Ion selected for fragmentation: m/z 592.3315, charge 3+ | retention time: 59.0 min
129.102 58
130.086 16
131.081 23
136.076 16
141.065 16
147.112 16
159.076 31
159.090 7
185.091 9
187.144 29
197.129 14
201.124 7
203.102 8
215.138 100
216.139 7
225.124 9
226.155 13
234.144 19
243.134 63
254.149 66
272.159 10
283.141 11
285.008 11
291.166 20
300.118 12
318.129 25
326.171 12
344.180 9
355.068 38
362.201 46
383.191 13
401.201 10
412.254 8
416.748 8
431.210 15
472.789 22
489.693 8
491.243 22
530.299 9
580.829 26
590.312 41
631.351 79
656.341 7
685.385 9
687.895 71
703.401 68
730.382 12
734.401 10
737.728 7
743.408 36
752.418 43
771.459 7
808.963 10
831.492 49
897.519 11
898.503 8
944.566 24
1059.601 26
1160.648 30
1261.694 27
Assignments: y1-H2O 129.102, y1-NH3 130.086, a2 131.081, b2-H2O 141.065, y1 147.112, b2 159.076, int. TT-H2O 185.091, int. TI-CO 187.144, int. TI-H2O 197.129, int. TT 203.102, int. TI 215.138, int. IE-H2O 225.124, y2 234.144, int. IE 243.134, b3-H2O 254.149, b3 272.159, y3 291.166, int. TTD-H2O 300.118, int. TTD 318.129, int. TIE-H2O 326.171, int. TIE 344.180, y4 362.201, b4-H2O 383.191, b4 401.201, int. ITTD 431.210, y9++ 472.789, y5 491.243, y10++ 530.299, y11++ 580.829, y6 590.312, y12++ 631.351, y7-H2O 685.385, y13++ 687.895, y7 703.401, b14-NH3++ 734.401, y14-H2O++ 743.408, y14++ 752.418, y15++ 808.963, y8 831.492, y9 944.566, y10 1059.601, y11 1160.648, y12 1261.694
Possible sequences:
#1 GTIEITTDLKLVEAGSK (almost certain)
Mods: none; Elemental formula: C77H135N19O28; Calculated monoisotopic mass: 1773.9724 Da; Mass error: +0.2 ppm; Matched intensity: 87%; Bond coverage: 15 of 16; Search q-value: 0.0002; Species: Aspergillus brasiliensis

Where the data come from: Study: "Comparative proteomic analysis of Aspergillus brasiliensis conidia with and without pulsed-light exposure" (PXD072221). The sample under study is from Aspergillus brasiliensis CBS 101740. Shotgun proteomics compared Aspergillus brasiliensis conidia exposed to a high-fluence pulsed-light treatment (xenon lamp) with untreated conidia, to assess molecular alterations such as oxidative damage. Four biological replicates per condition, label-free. Experimental condition: strain: CBS 101740; material: conidia; treatment: pulsed light; dose: 1.24 J/cm2. The digest was prepared with trypsin. Analysis was carried out on Q Exactive HF.